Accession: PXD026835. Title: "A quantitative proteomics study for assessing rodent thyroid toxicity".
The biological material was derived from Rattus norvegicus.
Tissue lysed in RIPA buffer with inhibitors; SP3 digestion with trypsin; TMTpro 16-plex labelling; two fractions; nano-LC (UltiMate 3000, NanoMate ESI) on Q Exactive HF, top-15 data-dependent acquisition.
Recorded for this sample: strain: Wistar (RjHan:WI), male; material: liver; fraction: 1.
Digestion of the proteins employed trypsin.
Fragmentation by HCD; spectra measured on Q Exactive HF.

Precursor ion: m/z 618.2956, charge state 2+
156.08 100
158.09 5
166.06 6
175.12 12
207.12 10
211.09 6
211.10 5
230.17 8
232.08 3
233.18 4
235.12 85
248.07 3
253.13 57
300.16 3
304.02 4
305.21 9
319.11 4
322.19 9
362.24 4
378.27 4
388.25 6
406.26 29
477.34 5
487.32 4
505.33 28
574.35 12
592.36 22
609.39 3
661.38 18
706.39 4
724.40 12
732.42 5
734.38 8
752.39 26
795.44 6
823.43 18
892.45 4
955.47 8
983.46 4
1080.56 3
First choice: [TMTpro]-TVSC[Carbamidomethyl]AC[Carbamidomethyl]PH - almost certain
Modifications: a TMTpro tag on the N-terminus, carbamidomethylation on C4 and carbamidomethylation on C6 | Elemental formula: C44[13C]7H83N13[15N]2O16S2 | Calculated monoisotopic mass: 1234.5759 Da | Precursor mass error: +0.6 ppm | Intensity explained: 79% | Backbone bonds with an ion: 7 of 7 | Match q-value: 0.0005 | Stretches of unproven order: none
Assignments:
156.08,y1
232.08,internal-C[Carbamidomethyl]A
235.12,y2-H2O
248.07,internal-SC[Carbamidomethyl]
253.13,y2
305.21,cleaved tag
319.11,internal-SC[Carbamidomethyl]A
378.27,a1
406.26,b1
477.34,a2
487.32,b2-H2O
505.33,b2
574.35,b3-H2O
592.36,b3
724.40,a4
734.38,b4-H2O
752.39,b4
795.44,a5
823.43,b5
955.47,a6
983.46,b6